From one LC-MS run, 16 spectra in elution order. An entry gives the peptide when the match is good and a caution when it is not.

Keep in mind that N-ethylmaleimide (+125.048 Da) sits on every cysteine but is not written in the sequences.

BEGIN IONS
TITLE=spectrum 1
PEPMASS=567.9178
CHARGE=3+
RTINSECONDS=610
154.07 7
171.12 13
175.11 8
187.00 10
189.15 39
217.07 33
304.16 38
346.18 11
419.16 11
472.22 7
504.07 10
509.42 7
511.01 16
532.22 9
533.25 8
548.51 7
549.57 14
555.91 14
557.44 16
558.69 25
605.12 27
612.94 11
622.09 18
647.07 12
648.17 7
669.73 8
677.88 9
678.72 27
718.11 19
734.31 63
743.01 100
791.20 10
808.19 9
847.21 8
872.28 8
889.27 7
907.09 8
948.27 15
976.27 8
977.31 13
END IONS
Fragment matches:
- y1, 175.11
- y2, 304.16
- y3, 419.16
- y4, 532.22
- y7, 889.27
- y8, 976.27
- y9^2+, 557.44
- y10^2+, 622.09
- y11^2+, 678.72
- y12^2+, 743.01
- b2, 217.07
- b3, 346.18
- y7-NH3, 872.28
- y10-H2O^2+, 612.94
- a2, 189.15
- y12-H2O^2+ or y12-NH3^2+, 734.31
Interpretation: SEEIEHSNQDLDER at M+1 (prob. 0.99)
Cleavages seen: 10 of 13

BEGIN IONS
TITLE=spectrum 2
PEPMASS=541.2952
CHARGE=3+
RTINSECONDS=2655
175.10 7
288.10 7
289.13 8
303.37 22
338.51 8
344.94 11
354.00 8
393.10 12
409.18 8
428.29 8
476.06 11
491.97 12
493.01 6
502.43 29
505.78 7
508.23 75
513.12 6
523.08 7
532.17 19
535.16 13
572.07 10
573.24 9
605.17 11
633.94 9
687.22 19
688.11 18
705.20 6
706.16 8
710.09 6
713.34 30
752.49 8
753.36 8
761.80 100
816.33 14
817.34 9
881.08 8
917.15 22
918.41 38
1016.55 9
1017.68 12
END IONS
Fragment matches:
- y1, 175.10
- y2, 288.10
- y5, 572.07
- y6, 687.22
- y7, 816.33
- y7^2+, 409.18
- y8, 917.15
- y9, 1016.55
- y11^2+, 633.94
- y13^2+, 713.34
- y14^2+, 761.80
- b5, 491.97
- b6, 605.17
- b6^2+, 303.37
- y14-H2O^2+, 752.49
- prec-H2O^3+, 535.16
- y7 13C, 817.34
Interpretation: VPSAHIVTEDGNLIR at M+1 (prob. 0.98)
Cleavages seen: 11 of 14

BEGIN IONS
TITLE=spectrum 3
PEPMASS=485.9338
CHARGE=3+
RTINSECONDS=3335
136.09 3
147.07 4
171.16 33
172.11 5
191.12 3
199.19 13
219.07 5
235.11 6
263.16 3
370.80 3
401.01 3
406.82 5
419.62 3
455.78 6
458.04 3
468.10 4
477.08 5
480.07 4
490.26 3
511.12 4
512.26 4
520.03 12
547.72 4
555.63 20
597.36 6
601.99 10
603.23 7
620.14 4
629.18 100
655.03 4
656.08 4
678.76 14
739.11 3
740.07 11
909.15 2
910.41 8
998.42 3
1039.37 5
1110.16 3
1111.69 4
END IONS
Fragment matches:
- y1, 147.07
- y8, 910.41
- y8^2+, 455.78
- y9, 1039.37
- y9^2+, 520.03
- y10^2+, 555.63
- y11^2+, 629.18
- y12^2+, 678.76
- b2, 199.19
- a2, 171.16
Interpretation: VVFAEGIHPN(+0.98)MLK (prob. 0.55) or VVFAEGIHPNMLK at M+1 (prob. 0.35)
Deamidation and a 13C precursor both add about 1 Da.

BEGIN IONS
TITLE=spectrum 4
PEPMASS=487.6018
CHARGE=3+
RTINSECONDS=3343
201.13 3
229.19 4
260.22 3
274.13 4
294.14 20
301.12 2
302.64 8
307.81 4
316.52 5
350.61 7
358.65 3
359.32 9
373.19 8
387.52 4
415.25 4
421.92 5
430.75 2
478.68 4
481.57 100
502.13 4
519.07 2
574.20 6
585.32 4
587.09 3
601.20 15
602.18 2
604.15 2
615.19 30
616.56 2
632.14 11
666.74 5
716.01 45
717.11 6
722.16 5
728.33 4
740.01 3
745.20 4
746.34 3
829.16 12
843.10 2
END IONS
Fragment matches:
- y4, 601.20
- y5, 716.01
- y5^2+, 358.65
- y6, 829.16
- y6^2+, 415.25
- y10^2+, 666.74
- b4, 519.07
- b5, 632.14
- b5^2+, 316.52
- b6, 745.20
- b7^2+, 430.75
- b4-NH3, 502.13
- y3 or b6^2+, 373.19
- prec-H2O^3+, 481.57
- y4 13C, 602.18
- y5 13C, 717.11
Interpretation: QYK(+42.05)GIIDCVVR (prob. 0.85)
Mass error: -1.5 ppm
Cleavages seen: 5 of 10

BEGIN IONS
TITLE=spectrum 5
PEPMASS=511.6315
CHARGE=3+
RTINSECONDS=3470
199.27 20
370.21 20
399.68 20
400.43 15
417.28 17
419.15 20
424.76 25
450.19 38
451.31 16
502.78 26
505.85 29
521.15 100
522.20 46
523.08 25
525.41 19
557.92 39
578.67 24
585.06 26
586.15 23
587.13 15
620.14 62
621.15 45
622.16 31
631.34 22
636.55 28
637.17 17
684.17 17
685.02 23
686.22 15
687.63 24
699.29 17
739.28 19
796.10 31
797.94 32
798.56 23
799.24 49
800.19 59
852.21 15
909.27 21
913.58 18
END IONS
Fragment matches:
- y4, 450.19
- y5, 521.15
- y6, 620.14
- y11^2+, 557.92
- y12^2+, 631.34
- y13^2+, 687.63
- b3, 417.28
- b6, 684.17
- b7, 798.56
- b7^2+, 399.68
- b9^2+, 505.85
- b11^2+ or b5, 585.06
- y4 13C, 451.31
- y5 13C, 522.20
Interpretation: RIFPAVNIVASSTR at M+2 (prob. 0.99)
Cleavages seen: 8 of 13

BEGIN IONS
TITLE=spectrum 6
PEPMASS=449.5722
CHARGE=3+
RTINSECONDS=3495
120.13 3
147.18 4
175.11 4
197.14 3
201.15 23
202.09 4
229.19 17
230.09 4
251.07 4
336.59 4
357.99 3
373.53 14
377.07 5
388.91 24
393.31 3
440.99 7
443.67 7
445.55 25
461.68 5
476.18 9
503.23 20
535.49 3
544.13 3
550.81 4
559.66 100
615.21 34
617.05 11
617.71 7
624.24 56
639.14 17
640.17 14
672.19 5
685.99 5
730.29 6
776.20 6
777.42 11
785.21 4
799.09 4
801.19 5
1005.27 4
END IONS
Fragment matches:
- y1, 175.11
- y3, 377.07
- y4, 476.18
- y5, 639.14
- y6, 776.20
- y6^2+, 388.91
- y7^2+, 445.55
- y8^2+, 503.23
- y9^2+, 559.66
- y9^3+, 373.53
- y10^2+, 624.24
- a2, 201.15
- b2 or b4^2+, 229.19
- y10-NH3^2+ or y10-H2O^2+, 615.21
Interpretation: VELDIHYVAMR at M+1 (prob. 0.99)
Cleavages seen: 9 of 10

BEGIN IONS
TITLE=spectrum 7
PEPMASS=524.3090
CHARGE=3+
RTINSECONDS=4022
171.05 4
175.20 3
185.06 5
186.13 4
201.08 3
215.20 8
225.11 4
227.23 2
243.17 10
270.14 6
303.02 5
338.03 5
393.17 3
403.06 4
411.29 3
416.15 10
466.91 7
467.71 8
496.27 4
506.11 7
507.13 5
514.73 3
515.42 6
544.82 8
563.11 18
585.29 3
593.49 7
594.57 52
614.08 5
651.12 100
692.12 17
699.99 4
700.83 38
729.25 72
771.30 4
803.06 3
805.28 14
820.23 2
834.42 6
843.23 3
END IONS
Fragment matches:
- y1, 175.20
- y4, 506.11
- y8^2+, 466.91
- y9^2+, 544.82
- y10^2+, 594.57
- y11^2+, 651.12
- y12^2+, 700.83
- y13^2+, 729.25
- b2, 171.05
- b3, 270.14
- b8-H2O^2+ or b8-NH3^2+, 416.15
Interpretation: LGVIVRPIESSPFR at M+1 (prob. 0.99)
Cleavages seen: 8 of 13

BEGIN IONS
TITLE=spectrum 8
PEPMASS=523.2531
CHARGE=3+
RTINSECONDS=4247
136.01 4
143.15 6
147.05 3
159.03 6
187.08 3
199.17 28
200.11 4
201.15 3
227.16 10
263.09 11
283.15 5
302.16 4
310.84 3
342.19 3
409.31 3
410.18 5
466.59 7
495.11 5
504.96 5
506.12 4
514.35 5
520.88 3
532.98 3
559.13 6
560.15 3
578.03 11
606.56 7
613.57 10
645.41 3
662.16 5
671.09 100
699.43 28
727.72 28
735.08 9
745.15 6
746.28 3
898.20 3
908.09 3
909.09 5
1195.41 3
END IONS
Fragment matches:
- y1, 147.05
- y4, 559.13
- y5, 745.15
- y8^2+, 578.03
- y9^2+, 613.57
- y9^3+, 409.31
- y10^2+, 671.09
- y11^2+, 727.72
- b2, 227.16
- b3, 342.19
- a2, 199.17
- imm(Y), 136.01
- imm(W), 159.03
- y5 13C, 746.28
Interpretation: LIDADMYWHFQK at M+1 (prob. 0.99)
Cleavages seen: 7 of 11

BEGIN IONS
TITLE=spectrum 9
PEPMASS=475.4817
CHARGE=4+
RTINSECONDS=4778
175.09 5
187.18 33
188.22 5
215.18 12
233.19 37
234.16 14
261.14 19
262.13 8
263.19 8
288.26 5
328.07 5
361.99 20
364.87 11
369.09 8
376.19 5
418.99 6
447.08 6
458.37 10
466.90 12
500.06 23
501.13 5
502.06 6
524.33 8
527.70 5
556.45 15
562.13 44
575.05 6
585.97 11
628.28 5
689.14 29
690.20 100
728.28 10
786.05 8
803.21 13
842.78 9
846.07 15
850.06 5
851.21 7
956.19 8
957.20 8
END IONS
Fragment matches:
- y1, 175.09
- y3, 369.09
- y4, 500.06
- y6, 728.28
- y6^2+, 364.87
- y10^2+, 628.28
- y13^2+, 786.05
- y13^3+, 524.33
- y14^2+, 842.78
- y14^3+, 562.13
- b2, 215.18
- b3, 328.07
- b10^2+, 585.97
- a2, 187.18
- y4 13C, 501.13
Interpretation: TIIDSLHEFNPMMGHR at M+1 (prob. 0.99)
Cleavages seen: 7 of 15

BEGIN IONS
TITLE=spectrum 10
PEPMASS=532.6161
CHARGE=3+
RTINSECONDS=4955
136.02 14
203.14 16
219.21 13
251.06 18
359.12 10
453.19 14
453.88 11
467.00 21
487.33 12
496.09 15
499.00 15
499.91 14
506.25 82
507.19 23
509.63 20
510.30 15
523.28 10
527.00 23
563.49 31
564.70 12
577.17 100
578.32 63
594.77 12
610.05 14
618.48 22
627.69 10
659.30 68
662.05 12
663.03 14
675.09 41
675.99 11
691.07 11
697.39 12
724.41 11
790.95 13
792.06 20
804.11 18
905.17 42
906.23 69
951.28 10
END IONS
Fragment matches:
- y3, 359.12
- y4, 506.25
- y5, 577.17
- y7, 804.11
- y8^2+, 467.00
- b4, 499.00
- b5, 662.05
- b7, 905.17
- b7^2+, 453.19
- b8^2+, 509.63
- b10^2+, 618.48
- imm(Y), 136.02
- y4 13C, 507.19
Interpretation: DRNIYENIAFALR at M+1 (prob. 0.99)
Cleavages seen: 7 of 12

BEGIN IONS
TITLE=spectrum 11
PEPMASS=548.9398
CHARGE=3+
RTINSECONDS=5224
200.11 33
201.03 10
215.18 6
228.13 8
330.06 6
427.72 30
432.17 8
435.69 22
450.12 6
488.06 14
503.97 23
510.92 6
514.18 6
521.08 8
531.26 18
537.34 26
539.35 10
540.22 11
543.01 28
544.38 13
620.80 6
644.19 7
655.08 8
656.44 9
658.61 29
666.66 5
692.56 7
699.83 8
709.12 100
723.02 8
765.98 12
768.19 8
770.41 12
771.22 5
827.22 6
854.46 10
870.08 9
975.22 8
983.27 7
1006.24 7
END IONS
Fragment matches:
- y8^2+, 488.06
- y9^2+, 544.38
- y10^2+, 658.61
- y11^2+, 709.12
- y12^3+, 510.92
- b2, 228.13
- y11-H2O^2+, 699.83
- b4-H2O, 539.35
- b4-NH3, 540.22
- a2, 200.11
- prec-H2O^3+, 543.01
Interpretation: NLTCIFVDHGMLR at M+1 (prob. 0.80)

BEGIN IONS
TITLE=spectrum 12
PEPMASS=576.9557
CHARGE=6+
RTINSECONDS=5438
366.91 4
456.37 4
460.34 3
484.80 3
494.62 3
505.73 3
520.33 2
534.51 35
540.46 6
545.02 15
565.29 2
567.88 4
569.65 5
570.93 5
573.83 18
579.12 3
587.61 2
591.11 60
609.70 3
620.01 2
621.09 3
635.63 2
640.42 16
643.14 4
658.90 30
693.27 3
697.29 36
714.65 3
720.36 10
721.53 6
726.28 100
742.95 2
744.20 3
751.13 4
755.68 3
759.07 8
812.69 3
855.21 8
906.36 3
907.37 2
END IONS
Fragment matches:
- y4, 460.34
- y18^3+, 658.90
- y19^3+, 697.29
- y20^3+, 726.28
- y21^3+, 759.07
- b10^2+, 534.51
- b11^2+, 591.11
- b12^2+ or b19^3+, 640.42
- y20-H2O^3+ or y20-NH3^3+, 720.36
- prec-H2O^6+, 573.83
Interpretation: AHDSALHMFGLVSDGGVHSHNEHIYGLLELAK at M+2 (prob. 0.90)
Cleavages seen: 6 of 31

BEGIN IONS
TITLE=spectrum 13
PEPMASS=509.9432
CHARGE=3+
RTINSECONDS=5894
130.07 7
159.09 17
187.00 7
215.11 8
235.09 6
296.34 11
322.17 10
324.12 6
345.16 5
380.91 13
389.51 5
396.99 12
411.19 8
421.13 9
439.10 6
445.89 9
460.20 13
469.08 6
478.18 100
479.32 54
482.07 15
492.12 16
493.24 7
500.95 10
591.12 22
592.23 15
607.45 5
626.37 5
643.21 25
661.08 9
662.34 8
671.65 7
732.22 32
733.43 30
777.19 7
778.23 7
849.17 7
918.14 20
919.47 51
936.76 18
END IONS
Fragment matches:
- y2, 322.17
- y3, 421.13
- y4, 478.18
- y5, 591.12
- y5^2+, 296.34
- y6, 777.19
- y6^2+, 389.51
- y10^2+, 607.45
- y11^2+, 643.21
- b4-H2O, 411.19
- b7-H2O, 732.22
- imm(W), 159.09
Interpretation: ELADHLAWIGVFR at M+1 (prob. 0.99)
Cleavages seen: 7 of 12

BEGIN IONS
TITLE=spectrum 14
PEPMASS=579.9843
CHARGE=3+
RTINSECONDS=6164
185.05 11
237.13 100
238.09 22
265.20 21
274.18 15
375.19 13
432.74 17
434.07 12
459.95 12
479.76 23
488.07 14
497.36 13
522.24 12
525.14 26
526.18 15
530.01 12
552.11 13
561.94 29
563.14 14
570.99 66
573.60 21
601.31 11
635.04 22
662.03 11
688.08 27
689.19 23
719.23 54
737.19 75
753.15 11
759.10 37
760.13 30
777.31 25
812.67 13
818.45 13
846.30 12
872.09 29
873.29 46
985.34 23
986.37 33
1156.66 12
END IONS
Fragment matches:
- y6, 688.08
- y7, 759.10
- y8, 872.09
- y9, 985.34
- y12^2+, 635.04
- y14^2+, 737.19
- y15^2+, 818.45
- a2, 237.13
- y5 or b10^2+, 525.14
- prec-H2O^3+, 573.60
Interpretation: TYGFLGIIIAYPHGSK at M+1 (prob. 0.99)
Cleavages seen: 7 of 15

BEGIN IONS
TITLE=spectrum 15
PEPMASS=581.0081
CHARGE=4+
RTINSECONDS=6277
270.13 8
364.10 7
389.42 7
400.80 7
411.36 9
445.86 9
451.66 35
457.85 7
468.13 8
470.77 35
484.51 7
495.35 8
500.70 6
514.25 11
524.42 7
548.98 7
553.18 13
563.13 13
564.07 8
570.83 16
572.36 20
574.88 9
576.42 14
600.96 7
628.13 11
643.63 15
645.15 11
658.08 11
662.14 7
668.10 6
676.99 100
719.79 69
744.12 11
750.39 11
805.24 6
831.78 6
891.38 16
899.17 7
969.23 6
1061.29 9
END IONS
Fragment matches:
- y5, 662.14
- y7^2+, 457.85
- y8^2+, 514.25
- y9^2+, 570.83
- y10^2+, 628.13
- y11^2+, 676.99
- y11^3+, 451.66
- y12^2+, 750.39
- y12^3+, 500.70
- y13^2+, 831.78
- y14^3+, 600.96
- y16^3+, 719.79
- b4, 658.08
- b5^2+, 411.36
- y5-NH3, 645.15
- y14-H2O^2+, 891.38
- a2, 364.10
- y15^3+ or b15-H2O^3+, 643.63
- prec-H2O^4+, 576.42
Interpretation: YCEHYFPDLLDHLSSCK at M+1 (prob. 0.99)
Cleavages seen: 10 of 16

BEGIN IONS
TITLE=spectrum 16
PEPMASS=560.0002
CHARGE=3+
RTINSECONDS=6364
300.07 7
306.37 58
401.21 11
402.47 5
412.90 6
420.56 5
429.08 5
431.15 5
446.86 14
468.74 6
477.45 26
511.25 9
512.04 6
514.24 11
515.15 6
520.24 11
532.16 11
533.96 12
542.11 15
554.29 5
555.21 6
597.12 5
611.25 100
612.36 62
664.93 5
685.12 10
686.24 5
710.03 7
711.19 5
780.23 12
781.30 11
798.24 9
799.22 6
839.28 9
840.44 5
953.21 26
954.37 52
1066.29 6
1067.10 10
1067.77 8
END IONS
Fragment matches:
- y3, 401.21
- y4, 514.24
- y5, 611.25
- y5^2+, 306.37
- b5, 597.12
- b7, 839.28
- b8, 953.21
- b8^2+, 477.45
- b9, 1066.29
- b9^2+, 533.96
- y9-NH3^2+ or y9-H2O^2+, 532.16
- b7 13C, 840.44
Interpretation: AFQHILENIPIIIR at M+1 (prob. 0.99)
Cleavages seen: 6 of 13

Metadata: Proteins were proteolysed with trypsin. Run on Orbitrap Fusion Lumos, fragmented with HCD. Fragments were measured at unit resolution, so match them within 0.5 m/z.